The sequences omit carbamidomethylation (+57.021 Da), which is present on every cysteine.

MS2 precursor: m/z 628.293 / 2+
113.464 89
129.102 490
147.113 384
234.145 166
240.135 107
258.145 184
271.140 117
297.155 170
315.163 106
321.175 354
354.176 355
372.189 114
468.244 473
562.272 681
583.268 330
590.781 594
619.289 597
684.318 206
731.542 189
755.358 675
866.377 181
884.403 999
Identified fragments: y_1 +K (147.113), y_2 +S (234.145), y_3 +S (321.175), y_4 +F (468.244), y_5 +D (583.268), y_6 +T (684.318), y_7 +A (755.358), y_8 +E (884.403), b_2 +EK(gg) (372.189), y_1-H2O (129.102), y_8-H2O (866.377), b_2-H2O (354.176), p-H2O++ (619.289)
Likeliest peptide: EK(gg)EATDFSSK (99%)
Chemical formula: C52H82N14O22 | Monoisotopic mass: 1254.5728 Da | Share of listed intensity explained: 70% | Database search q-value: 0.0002 | Protein match: Phospholipid-transporting ATPase (Atp8b4, A2ANX3) | Protein positions: 432-441 | Measured neutral mass: 1254.571 Da | Residues the ladder does not order: E1-K2

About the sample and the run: Biological source: Mus musculus. Recorded for this sample: material: macrophages; treatment: interleukin-4; extract: K-ε-GG ubiquitin remnant peptide enrichment. enzyme=trypsin. Run on Q Exactive, fragmented with HCD.